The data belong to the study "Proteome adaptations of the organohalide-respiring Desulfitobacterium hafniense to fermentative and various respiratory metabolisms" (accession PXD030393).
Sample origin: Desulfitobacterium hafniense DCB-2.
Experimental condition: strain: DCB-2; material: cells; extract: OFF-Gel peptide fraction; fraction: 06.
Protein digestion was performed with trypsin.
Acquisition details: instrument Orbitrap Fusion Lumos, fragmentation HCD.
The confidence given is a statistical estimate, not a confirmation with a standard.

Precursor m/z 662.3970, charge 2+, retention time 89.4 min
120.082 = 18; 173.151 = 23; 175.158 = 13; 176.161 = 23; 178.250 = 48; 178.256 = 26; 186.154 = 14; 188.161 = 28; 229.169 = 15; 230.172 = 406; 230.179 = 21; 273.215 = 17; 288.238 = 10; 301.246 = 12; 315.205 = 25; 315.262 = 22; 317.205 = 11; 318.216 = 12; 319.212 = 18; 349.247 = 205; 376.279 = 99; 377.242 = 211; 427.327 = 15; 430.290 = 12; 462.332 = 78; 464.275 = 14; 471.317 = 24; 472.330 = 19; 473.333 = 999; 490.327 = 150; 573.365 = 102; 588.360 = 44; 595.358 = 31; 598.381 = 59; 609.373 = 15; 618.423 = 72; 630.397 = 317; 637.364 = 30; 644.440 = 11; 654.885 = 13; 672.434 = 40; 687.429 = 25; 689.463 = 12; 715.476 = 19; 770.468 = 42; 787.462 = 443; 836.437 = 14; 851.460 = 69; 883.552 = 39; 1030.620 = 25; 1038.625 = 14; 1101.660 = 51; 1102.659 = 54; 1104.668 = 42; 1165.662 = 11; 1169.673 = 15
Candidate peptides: {"[TMT6plex]-FLM[Oxidation]VDPK[TMT6plex]": 0.99}
Modified residues: a TMT 6/10/11-plex tag on the N-terminus, oxidation on M3 and a TMT 6/10/11-plex tag on K7; Formula: C56[13C]8H104N10[15N]2O15S; Monoisotopic mass: 1322.7674 Da; Error: +9.1 ppm; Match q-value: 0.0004; From protein: Cell divisionFtsK/SpoIIIE (Dhaf_2954, B8FYQ4); Neutral mass: 1322.779 Da; Order taken from the database: none
Ions assigned:
y2 473.333
b5-CH4SO 787.462
cleaved tag 230.172
precursor-CH4SO 2+ 630.397
b1 377.242
a1 349.247
b2 490.327
b3-CH4SO 573.365
y1 376.279
a2 462.332
b5 851.460
y3 588.360
y5-CH4SO 770.468
b4-CH4SO 672.434
y6-CH4SO 883.552
b3 637.364
y4 687.429
imm(F) 120.082
a3 609.373